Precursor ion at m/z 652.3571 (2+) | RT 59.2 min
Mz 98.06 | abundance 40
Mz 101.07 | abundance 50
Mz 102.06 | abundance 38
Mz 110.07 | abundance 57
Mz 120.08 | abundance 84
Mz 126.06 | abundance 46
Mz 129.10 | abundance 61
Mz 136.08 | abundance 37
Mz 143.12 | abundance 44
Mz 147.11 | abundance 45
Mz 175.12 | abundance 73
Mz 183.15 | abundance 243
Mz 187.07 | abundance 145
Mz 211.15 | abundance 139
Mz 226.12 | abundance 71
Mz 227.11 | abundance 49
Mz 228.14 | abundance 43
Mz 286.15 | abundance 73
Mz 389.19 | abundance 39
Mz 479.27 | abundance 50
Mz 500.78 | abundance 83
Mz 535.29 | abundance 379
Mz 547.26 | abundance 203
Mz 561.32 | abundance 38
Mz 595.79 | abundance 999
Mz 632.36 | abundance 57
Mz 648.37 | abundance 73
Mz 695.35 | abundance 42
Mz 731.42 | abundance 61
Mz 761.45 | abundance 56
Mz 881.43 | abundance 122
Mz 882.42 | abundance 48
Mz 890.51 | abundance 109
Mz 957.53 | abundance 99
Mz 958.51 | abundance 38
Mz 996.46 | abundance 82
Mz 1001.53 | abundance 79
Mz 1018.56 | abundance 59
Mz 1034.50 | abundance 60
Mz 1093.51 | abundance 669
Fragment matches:
147.11  y1
535.29  y4
648.37  y5
761.45  y6
890.51  y7
1018.56  y8
187.07  b2
286.15  b3
129.10  y1-H2O
1001.53  y8-NH3
500.78  y8-H2O²⁺
389.19  internal-PQY
101.07  imm. Q
102.06  imm. E
136.08  imm. Y
Candidate: DAVQELLPQYK
Conf.: confident
Elemental formula: C59H94N14O19
Mass error: +13.6 ppm
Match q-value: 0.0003
Taxon: Homo sapiens
Neutral mass: 1302.700 Da
Cleavage: one end was not made by the enzyme
Residues whose order the peaks leave open: D1-A2, P8-Y10

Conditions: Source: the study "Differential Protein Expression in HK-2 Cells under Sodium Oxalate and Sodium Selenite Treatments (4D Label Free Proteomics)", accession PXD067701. Taxon: Homo sapiens. Experimental condition: strain: HK-2; material: cells. The protease here was trypsin. The peptide ions were fragmented by HCD; the mass spectrometer was Q Exactive.